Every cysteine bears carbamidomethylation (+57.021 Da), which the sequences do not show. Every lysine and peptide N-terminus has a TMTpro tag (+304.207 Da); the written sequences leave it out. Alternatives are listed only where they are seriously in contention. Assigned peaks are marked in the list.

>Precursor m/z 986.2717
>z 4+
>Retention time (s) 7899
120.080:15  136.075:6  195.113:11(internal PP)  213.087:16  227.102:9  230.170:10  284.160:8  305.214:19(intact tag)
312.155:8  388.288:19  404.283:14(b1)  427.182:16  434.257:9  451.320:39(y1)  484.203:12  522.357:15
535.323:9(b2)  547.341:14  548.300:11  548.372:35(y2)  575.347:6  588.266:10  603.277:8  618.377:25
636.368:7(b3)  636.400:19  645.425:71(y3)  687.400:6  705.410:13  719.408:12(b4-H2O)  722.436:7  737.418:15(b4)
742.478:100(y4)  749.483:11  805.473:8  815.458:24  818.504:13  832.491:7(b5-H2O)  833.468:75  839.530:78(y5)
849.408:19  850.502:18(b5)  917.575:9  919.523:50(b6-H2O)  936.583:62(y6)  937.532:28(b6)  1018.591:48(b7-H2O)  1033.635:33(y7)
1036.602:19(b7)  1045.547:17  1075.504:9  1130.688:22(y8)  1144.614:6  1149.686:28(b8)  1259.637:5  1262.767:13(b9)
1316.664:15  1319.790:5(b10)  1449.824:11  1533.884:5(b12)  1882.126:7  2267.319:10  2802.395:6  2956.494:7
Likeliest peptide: VMTTLSVLLGVDLGSM[Oxidation]DEEEEAATPPPPPPPK 99%
Modifications: oxidation on M16
Chemical formula: C162[13C]14H287N35[15N]4O57S2
From protein: Stress-induced-phosphoprotein 1 (Stip1, Q60864)
Location: 175-206
Protein's organism: Mus musculus
Neutral mass: 3941.058 Da
Order not fixed by the main ion series: V11-D12, L13-T24

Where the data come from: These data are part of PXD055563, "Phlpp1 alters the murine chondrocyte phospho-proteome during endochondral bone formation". Sample from Mus musculus. Sample details: material: chondrocytes; extract: total protein (unenriched); fraction: 08. Proteolysis was carried out with trypsin. The spectra were recorded on Orbitrap Fusion Lumos.